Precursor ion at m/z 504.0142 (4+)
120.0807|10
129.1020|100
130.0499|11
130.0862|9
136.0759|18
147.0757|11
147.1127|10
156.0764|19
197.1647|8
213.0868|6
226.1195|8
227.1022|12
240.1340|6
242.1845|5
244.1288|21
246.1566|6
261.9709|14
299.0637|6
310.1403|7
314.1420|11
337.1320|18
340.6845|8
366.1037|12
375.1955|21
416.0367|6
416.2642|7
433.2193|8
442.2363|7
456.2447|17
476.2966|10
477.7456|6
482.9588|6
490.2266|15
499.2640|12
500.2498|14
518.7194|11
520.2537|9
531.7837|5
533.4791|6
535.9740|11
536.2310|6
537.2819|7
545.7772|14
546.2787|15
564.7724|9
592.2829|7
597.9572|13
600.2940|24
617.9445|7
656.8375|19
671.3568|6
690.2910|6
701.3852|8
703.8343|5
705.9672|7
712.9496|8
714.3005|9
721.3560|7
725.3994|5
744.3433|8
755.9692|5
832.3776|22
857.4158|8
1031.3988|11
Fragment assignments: y1 +K at 147.11 | y4 +PPD at 456.24 | y8 2+ at 500.25 | y9 2+ +E at 564.77 | y10 2+ +A at 600.29 | y11 2+ +L at 656.84 | y12 2+ +E at 721.36 | b6 at 701.39 | y1-H2O at 129.10 | y1-NH3 at 130.09 | y2-H2O at 244.13 | b2-NH3 at 240.13 | b2-H2O 2+ at 120.08 | b9-NH3 2+ at 499.26 | internal-PPD at 310.14 | immonium Y at 136.08
Likeliest peptide: KQITTELAEHRSYPPDK (prob. 90%)
Elemental formula: C88H141N25O29; Theoretical neutral mass: 2012.0327 Da; Precursor mass error: -2.5 ppm; Source protein: PH and SEC7 domain-containing protein 3 (PSD3, Q9NYI0); Protein positions: 941-957; Measured neutral mass: 2012.028 Da; Stretches of unproven order: K1-T5, H10-Y13, P14-D16

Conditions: The sample under study is from Homo sapiens. Experimental condition: material: frontal cortex; clinical group: Alzheimer's disease. Digestion was done with Lys-N. For these measurements the instrument was Orbitrap Eclipse and fragmentation was done by HCD.